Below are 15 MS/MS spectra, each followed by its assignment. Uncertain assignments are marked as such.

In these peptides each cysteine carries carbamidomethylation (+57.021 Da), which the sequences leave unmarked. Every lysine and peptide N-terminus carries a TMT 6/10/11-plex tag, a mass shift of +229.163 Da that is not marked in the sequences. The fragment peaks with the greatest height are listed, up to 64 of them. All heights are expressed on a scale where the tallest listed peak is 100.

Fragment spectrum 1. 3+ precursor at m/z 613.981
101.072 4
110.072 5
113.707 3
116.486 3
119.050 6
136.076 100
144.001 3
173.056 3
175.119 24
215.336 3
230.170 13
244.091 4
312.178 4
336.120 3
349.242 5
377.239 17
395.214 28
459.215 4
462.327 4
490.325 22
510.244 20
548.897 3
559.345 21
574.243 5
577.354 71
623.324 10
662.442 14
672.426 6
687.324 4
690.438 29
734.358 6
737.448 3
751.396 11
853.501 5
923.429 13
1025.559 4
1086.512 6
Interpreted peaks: 175.119 y1, 312.178 y2, 459.215 y3, 574.243 y4, 687.324 y5, 377.239 b1, 490.325 b2, 577.354 b3, 690.438 b4, 853.501 b5, 1025.559 b7, 395.214 y3-CH4SO, 510.244 y4-CH4SO, 623.324 y5-CH4SO, 923.429 y8-CH4SO, 559.345 b3-H2O, 672.426 b4-H2O, 349.242 a1, 462.327 a2, 662.442 a4, 173.056 GD internal, 244.091 DQ internal, 336.120 YGD internal, 101.072 imm(Q), 110.072 imm(H), 136.076 imm(Y), 230.170 intact tag
Proposed peptide: FLSLYGDQIDM[+15.9949]HR
Chance of being right: 99%
Bond coverage: 11 of 12 | Source protein: Isochorismatase domain-containing protein 1 (ISOC1, Q96CN7) | Protein positions: 54-66

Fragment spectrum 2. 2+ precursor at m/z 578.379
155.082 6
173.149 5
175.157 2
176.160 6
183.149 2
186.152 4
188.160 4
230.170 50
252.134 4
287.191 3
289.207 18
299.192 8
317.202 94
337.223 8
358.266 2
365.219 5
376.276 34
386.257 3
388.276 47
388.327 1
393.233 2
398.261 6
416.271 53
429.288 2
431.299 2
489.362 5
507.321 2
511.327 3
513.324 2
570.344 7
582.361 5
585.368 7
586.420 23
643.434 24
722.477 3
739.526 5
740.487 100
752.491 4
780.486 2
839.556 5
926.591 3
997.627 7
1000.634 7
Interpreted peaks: 376.276 y1, 489.362 y2, 643.434 y4, 740.487 y5, 839.556 y6, 317.202 b1, 416.271 b2, 513.324 b3, 570.344 b4, 780.486 b6, 358.266 y1-H2O, 398.261 b2-H2O, 289.207 a1, 388.276 a2, 752.491 a6, 155.082 PG internal, 252.134 PGP internal, 365.219 PGPL internal, 230.170 intact tag
Proposed peptide: SVPGPLK
Chance of being right: 99%
Bond coverage: 6 of 6 | Source protein: Serine/threonine-protein kinase 4 (STK4, Q13043) | Protein positions: 414-420

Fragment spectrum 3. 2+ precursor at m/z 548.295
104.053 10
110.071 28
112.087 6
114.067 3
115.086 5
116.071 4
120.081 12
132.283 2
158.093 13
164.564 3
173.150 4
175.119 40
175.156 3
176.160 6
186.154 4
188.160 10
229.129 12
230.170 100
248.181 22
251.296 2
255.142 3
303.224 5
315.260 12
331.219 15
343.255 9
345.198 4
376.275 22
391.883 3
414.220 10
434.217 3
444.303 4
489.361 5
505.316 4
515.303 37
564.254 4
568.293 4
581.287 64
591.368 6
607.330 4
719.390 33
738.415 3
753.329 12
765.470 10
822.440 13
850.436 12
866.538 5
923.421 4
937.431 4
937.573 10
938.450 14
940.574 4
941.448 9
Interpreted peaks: 175.119 y1, 434.217 y4, 581.287 y5, 753.329 y7, 343.255 b1, 515.303 b3, 719.390 b5, 850.436 b6, 158.093 y1-NH3, 229.129 y2-NH3, 564.254 y5-NH3, 315.260 a1, 822.440 a6, 104.053 imm(M), 112.087 imm(R-NH3), 120.081 imm(F), 230.170 intact tag
Proposed peptide: IGDFGMAR
Chance of being right: 98%
Bond coverage: 6 of 7

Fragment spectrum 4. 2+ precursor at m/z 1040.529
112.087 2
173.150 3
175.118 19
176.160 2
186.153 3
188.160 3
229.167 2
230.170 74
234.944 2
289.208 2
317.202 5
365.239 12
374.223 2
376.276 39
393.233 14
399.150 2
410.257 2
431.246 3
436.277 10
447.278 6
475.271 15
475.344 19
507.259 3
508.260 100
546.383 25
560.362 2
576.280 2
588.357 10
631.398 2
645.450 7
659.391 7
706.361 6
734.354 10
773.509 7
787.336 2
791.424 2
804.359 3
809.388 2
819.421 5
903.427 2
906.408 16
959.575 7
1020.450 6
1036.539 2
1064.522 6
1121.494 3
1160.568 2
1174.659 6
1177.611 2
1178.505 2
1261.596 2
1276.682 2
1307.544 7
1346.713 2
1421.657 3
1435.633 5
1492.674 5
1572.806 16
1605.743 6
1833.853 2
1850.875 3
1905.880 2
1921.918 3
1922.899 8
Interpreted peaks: 376.276 y1, 475.344 y2, 546.383 y3, 645.450 y4, 773.509 y5, 959.575 y7, 1174.659 y9, 1346.713 y11, 1572.806 y13, 393.233 b1, 508.260 b2, 734.354 b4, 906.408 b6, 1020.450 b7, 1121.494 b8, 1178.505 b9, 1307.544 b10, 1435.633 b11, 1605.743 b13, 365.239 a1, 706.361 a4, 399.150 DPEG internal, 230.170 intact tag
Proposed peptide: YDPEGDNTGEQVAVK
Chance of being right: 99%
Bond coverage: 12 of 14 | Source protein: Tyrosine-protein kinase JAK1 (JAK1, P23458) | Protein positions: 894-908

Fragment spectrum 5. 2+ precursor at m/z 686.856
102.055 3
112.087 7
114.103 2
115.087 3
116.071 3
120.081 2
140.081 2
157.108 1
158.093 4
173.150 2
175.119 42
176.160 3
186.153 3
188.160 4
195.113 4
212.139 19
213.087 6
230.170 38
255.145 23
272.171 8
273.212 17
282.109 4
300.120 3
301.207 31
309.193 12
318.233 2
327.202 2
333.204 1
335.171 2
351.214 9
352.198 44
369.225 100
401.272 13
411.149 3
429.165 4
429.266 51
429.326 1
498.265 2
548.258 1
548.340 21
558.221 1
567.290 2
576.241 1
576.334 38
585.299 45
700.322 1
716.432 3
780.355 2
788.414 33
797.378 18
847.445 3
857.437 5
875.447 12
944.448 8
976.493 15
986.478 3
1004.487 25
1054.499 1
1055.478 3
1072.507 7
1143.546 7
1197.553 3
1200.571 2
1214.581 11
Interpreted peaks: 175.119 y1, 272.171 y2, 369.225 y3, 498.265 y4, 585.299 y5, 700.322 y6, 797.378 y7, 944.448 y8, 1072.507 y9, 301.207 b1, 429.266 b2, 576.334 b3, 788.414 b5, 875.447 b6, 1004.487 b7, 157.108 y1-H2O, 158.093 y1-NH3, 255.145 y2-NH3, 351.214 y3-H2O, 352.198 y3-NH3, 567.290 y5-H2O, 780.355 y7-NH3, 1054.499 y9-H2O, 1055.478 y9-NH3, 857.437 b6-H2O, 986.478 b7-H2O, 273.212 a1, 401.272 a2, 548.340 a3, 847.445 a6, 976.493 a7, 195.113 PP internal, 213.087 PD internal, 282.109 PDS-H2O internal, 300.120 PDS internal, 429.165 PDSE internal, 102.055 imm(E), 112.087 imm(R-NH3), 120.081 imm(F), 230.170 intact tag
Proposed peptide: AQFPDSEPPR
Chance of being right: 99%
Bond coverage: 9 of 9 | Source protein: Breakpoint cluster region protein (BCR, P11274) | Protein positions: 13-22

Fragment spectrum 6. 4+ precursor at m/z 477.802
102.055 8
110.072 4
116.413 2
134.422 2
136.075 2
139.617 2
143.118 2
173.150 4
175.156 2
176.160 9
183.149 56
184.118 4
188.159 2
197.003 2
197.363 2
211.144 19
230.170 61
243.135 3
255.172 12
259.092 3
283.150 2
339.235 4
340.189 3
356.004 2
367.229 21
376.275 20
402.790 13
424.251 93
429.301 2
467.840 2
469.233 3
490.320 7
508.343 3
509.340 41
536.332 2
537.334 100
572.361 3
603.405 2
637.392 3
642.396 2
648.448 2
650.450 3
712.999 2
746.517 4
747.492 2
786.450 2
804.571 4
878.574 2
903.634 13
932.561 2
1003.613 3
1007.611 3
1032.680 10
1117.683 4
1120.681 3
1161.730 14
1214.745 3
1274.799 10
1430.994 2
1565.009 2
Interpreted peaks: 376.275 y1, 804.571 y3, 402.790 y3++, 903.634 y4, 1032.680 y5, 1161.730 y6, 1274.799 y7, 367.229 b1, 184.118 b1++, 424.251 b2, 537.334 b3, 572.361 y6-H2O++, 339.235 a1, 509.340 a3, 183.149 IP-CO internal, 211.144 IP internal, 243.135 LE internal, 259.092 EE internal, 340.189 PLE internal, 429.301 AK internal, 102.055 imm(E), 110.072 imm(H), 230.170 intact tag
Proposed peptide: HGIPLEEVAKK
Chance of being right: 99%
Bond coverage: 9 of 10 | Source protein: Non-receptor tyrosine-protein kinase TYK2 (TYK2, P29597) | Protein positions: 198-208

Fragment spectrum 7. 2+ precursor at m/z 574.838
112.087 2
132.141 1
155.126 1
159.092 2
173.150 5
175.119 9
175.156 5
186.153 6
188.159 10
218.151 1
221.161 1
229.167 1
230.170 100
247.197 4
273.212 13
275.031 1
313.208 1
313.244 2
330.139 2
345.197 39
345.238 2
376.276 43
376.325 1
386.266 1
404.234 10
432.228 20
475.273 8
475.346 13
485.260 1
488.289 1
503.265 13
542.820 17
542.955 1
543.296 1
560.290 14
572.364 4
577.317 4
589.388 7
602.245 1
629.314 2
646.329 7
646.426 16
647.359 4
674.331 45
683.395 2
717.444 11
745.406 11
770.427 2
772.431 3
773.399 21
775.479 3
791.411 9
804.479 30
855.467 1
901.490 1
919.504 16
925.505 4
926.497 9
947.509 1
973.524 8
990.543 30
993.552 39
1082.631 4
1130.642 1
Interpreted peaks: 376.276 y1, 475.346 y2, 589.388 y3, 717.444 y5, 804.479 y6, 345.197 b1, 432.228 b2, 503.265 b3, 560.290 b4, 674.331 b5, 773.399 b6, 572.364 y3-NH3, 485.260 b3-H2O, 404.234 a2, 475.273 a3, 745.406 a6, 330.139 SAGN internal, 230.170 intact tag
Proposed peptide: DSAGNVK
Chance of being right: 98%
Bond coverage: 6 of 6 | Source protein: Mitogen-activated protein kinase kinase kinase 3 (MAP3K3, Q99759) | Protein positions: 498-504

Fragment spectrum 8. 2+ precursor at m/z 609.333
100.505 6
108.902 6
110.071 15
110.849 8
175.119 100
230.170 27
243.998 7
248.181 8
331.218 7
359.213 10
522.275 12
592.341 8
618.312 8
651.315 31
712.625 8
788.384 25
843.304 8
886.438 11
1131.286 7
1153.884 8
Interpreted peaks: 175.119 y1, 331.218 y2, 359.213 b1, 522.275 b2, 651.315 b3, 788.384 b4, 110.071 imm(H), 230.170 intact tag
Proposed peptide: EYEHVRR
Chance of being right: 99%
Bond coverage: 6 of 6 | Source protein: Serine/threonine-protein kinase 10 (STK10, O94804) | Protein positions: 22-28

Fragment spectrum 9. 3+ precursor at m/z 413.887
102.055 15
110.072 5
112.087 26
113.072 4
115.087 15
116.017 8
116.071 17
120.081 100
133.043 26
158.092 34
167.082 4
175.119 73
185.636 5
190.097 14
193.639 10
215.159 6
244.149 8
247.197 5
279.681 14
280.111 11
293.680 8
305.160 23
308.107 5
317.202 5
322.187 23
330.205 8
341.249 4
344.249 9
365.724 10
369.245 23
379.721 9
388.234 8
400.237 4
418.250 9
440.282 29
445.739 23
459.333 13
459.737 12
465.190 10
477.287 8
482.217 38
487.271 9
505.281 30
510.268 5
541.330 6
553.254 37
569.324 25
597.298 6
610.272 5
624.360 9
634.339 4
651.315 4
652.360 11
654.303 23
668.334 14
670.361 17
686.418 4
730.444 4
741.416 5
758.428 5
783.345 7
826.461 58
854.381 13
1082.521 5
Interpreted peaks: 175.119 y1, 322.187 y2, 482.217 y3, 553.254 y4, 654.303 y5, 783.345 y6, 854.381 y7, 193.639 b1++, 293.680 b3++, 758.428 b5, 379.721 b5++, 459.737 b6++, 158.092 y1-NH3, 305.160 y2-NH3, 465.190 y3-NH3, 440.282 b2-NH3, 569.324 b3-NH3, 741.416 b5-NH3, 730.444 a5, 280.111 CF-CO internal, 308.107 CF internal, 102.055 imm(E), 112.087 imm(R-NH3), 120.081 imm(F), 133.043 imm(C(cam))
Proposed peptide: RAETACFR
Chance of being right: 99%
Bond coverage: 7 of 7

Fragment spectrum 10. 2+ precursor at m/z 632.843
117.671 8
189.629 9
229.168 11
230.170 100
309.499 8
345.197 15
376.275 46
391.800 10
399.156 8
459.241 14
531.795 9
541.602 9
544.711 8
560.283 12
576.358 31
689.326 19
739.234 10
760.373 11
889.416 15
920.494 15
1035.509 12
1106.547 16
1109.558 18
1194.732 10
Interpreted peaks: 376.275 y1, 576.358 y3, 920.494 y6, 345.197 b1, 459.241 b2, 560.283 b3, 689.326 b4, 760.373 b5, 889.416 b6, 230.170 intact tag
Proposed peptide: DNTEAEK
Chance of being right: 99%
Bond coverage: 6 of 6 | Source protein: SAP30-binding protein (SAP30BP, Q9UHR5) | Protein positions: 89-95

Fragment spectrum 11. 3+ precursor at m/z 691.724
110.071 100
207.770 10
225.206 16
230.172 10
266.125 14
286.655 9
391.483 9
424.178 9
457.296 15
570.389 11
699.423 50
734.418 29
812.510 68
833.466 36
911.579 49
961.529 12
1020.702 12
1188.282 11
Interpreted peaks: 457.296 b2, 570.389 b3, 699.423 b4, 812.510 b5, 911.579 b6, 266.125 HQ internal, 110.071 imm(H), 230.172 intact tag
Proposed peptide: NIIELVHQVSMGM[+15.9949]K
Chance of being right: 50%
Could also be: NIIELVHQVSM[+15.9949]GMK (40%)
Too few site-determining ions to place the modification firmly.
Source protein: Tyrosine-protein kinase SYK (SYK, P43405) | Protein positions: 470-483

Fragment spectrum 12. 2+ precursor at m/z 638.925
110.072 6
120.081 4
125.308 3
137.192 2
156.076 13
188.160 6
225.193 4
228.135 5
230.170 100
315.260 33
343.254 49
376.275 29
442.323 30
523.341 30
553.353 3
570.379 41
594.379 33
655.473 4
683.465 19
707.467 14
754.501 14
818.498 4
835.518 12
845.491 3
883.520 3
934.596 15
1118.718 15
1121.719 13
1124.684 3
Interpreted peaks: 376.275 y1, 523.341 y2, 594.379 y3, 707.467 y4, 835.518 y5, 934.596 y6, 343.254 b1, 442.323 b2, 570.379 b3, 683.465 b4, 754.501 b5, 818.498 y5-NH3, 553.353 b3-NH3, 315.260 a1, 655.473 a4, 228.135 VQ internal, 120.081 imm(F), 230.170 intact tag
Proposed peptide: LVQIAFK
Chance of being right: 99%
Bond coverage: 6 of 6 | Source protein: Serine/threonine-protein kinase PDIK1L (PDIK1L, Q8N165) | Protein positions: 329-335

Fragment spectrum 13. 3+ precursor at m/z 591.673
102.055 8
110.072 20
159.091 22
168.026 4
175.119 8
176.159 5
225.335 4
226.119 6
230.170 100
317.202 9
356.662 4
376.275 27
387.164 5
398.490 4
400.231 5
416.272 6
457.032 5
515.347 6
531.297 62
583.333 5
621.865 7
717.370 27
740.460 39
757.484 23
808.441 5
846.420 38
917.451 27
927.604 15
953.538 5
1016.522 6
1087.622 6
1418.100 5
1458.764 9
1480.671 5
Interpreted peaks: 376.275 y1, 757.484 y4, 927.604 y6, 621.865 y8++, 317.202 b1, 416.272 b2, 531.297 b3, 717.370 b4, 846.420 b5, 917.451 b6, 1016.522 b7, 515.347 y2-NH3, 740.460 y4-NH3, 226.119 PQ internal, 387.164 WEA internal, 102.055 imm(E), 159.091 imm(W), 230.170 intact tag
Proposed peptide: SVDWEAVPQRK
Chance of being right: 99%
Bond coverage: 8 of 10 | Source protein: cAMP-dependent protein kinase catalytic subunit PRKX (PRKX, P51817) | Protein positions: 305-315

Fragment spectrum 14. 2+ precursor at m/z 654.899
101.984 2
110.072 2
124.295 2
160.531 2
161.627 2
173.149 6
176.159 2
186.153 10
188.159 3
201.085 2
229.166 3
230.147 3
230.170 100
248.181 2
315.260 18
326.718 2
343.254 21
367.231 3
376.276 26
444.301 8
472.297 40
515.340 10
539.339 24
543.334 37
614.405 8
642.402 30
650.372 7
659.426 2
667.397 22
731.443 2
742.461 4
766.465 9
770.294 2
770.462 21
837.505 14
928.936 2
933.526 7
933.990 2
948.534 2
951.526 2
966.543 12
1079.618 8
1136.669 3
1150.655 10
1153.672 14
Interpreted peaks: 376.276 y1, 539.339 y2, 667.397 y3, 766.465 y4, 837.505 y5, 966.543 y6, 343.254 b1, 472.297 b2, 543.334 b3, 642.402 b4, 770.462 b5, 933.526 b6, 650.372 y3-NH3, 948.534 y6-H2O, 315.260 a1, 444.301 a2, 515.340 a3, 614.405 a4, 742.461 a5, 201.085 EA internal, 230.170 intact tag
Proposed peptide: LEAVQYK
Chance of being right: 99%
Bond coverage: 6 of 6 | Source protein: Cystatin-A (CSTA, P01040) | Protein positions: 38-44

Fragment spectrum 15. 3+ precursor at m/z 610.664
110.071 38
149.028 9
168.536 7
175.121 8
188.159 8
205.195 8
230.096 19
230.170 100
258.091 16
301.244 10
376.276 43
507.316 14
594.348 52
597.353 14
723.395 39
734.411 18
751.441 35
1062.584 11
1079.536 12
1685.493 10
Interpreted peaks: 376.276 y1, 507.316 y2, 594.348 y3, 723.395 y4, 1079.536 y7, 751.441 b4, 597.353 b3-NH3, 734.411 b4-NH3, 301.244 a1, 230.096 PC-CO internal, 258.091 PC internal, 110.071 imm(H), 230.170 intact tag
Proposed peptide: VREHPCVESMK
Chance of being right: 99%
Bond coverage: 5 of 10 | Source protein: TGF-beta receptor type-2 (TGFBR2, P37173) | Protein positions: 478-488

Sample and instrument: Sampled organism(s): Homo sapiens. The protease here was trypsin.